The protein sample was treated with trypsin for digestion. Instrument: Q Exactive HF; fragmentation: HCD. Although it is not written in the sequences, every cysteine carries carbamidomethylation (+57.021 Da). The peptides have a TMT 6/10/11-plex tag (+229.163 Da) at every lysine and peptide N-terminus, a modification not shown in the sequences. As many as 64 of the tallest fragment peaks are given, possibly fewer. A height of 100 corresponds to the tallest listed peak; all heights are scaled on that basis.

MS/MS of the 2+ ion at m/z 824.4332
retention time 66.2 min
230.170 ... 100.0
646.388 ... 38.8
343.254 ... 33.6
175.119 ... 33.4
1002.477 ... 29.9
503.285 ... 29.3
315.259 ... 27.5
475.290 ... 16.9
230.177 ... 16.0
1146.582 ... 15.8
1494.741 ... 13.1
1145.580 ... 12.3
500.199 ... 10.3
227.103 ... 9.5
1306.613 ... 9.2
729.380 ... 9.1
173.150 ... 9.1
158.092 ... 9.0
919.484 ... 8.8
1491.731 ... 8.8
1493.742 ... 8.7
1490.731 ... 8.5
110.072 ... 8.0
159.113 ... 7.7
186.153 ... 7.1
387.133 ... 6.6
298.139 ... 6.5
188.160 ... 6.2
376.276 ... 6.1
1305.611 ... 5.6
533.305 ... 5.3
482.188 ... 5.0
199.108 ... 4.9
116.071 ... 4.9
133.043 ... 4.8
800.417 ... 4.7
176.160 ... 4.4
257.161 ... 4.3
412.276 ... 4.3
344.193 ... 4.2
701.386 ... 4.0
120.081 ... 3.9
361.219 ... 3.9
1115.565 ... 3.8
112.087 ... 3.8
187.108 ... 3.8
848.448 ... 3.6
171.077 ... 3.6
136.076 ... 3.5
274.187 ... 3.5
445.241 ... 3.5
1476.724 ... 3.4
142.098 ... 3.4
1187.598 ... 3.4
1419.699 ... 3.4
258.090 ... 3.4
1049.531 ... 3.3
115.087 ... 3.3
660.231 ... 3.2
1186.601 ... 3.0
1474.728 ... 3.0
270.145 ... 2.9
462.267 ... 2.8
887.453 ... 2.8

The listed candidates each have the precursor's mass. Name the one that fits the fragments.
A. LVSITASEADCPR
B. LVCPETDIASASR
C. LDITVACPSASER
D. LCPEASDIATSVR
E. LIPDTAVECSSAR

Answer: D
Matched ions (b and y): 3 for A, 3 for B, 3 for C, 18 for D and 3 for E.

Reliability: secure, 99%
Identified fragments: 112.087 = Imm-R-17 | 133.043 = Imm-C(cam) | 158.092 = y1-17 | 159.113 = internal-SV-28 | 175.119 = y1 | 187.108 = internal-SV | 199.108 = internal-PE-28 | 227.103 = internal-PE | 230.170 = tag ion | 257.161 = y2-17 | 258.090 = internal-CP | 274.187 = y2 | 298.139 = internal-PEA | 315.259 = a1 | 343.254 = b1 | 344.193 = y3-17 | 361.219 = y3 | 387.133 = internal-CPE | 445.241 = y4-17 | 462.267 = y4 | 475.290 = a2 | 500.199 = internal-PEASD | 503.285 = b2 | 533.305 = y5 | 646.388 = y6 | 701.386 = a4 | 729.380 = b4 | 800.417 = b5 | 848.448 = y8 | 887.453 = b6 | 919.484 = y9 | 1002.477 = b7 | 1115.565 = b8 | 1145.580 = y11 | 1146.582 = y11 isotope | 1186.601 = b9 | 1187.598 = b9 isotope | 1305.611 = y12